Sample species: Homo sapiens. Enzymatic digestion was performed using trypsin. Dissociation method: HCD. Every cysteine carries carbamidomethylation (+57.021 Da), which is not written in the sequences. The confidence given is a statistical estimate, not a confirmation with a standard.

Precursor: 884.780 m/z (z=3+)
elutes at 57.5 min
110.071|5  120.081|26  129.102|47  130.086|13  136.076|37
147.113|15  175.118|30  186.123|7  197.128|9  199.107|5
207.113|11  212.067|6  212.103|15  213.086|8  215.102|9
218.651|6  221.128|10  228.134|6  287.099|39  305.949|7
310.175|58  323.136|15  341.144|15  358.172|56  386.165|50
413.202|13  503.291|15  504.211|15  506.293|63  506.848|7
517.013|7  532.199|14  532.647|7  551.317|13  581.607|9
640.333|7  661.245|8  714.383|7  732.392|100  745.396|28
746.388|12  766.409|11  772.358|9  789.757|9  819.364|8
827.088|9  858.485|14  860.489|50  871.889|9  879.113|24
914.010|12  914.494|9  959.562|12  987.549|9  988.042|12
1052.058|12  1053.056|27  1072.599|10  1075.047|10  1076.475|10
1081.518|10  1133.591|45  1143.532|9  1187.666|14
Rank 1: GDNVYEFHLEFLDLVKPEPVYK picked at isotope +1 90%
Mods: none | Formula: C126H183N27O36 | Theoretical neutral mass: 2650.3319 Da | Bond coverage: 12 of 21
Fragment assignments:
m/z 110.071: Imm-H
m/z 120.081: Imm-F
m/z 129.102: y1-H2O
m/z 130.086: y1-NH3
m/z 136.076: Imm-Y
m/z 147.113: y1
m/z 197.128: int. PV
m/z 287.099: b3
m/z 310.175: y2
m/z 358.172: a4
m/z 386.165: b4
m/z 506.293: y4
m/z 532.199: b5-NH3
m/z 661.245: b6-NH3
m/z 714.383: y6-H2O
m/z 732.392: y6
m/z 860.489: y7
m/z 914.010: y15^2
m/z 959.562: y8
m/z 987.549: y16^2
m/z 988.042: y16^2+i
m/z 1052.058: y17^2
m/z 1133.591: y18^2
m/z 1187.666: y10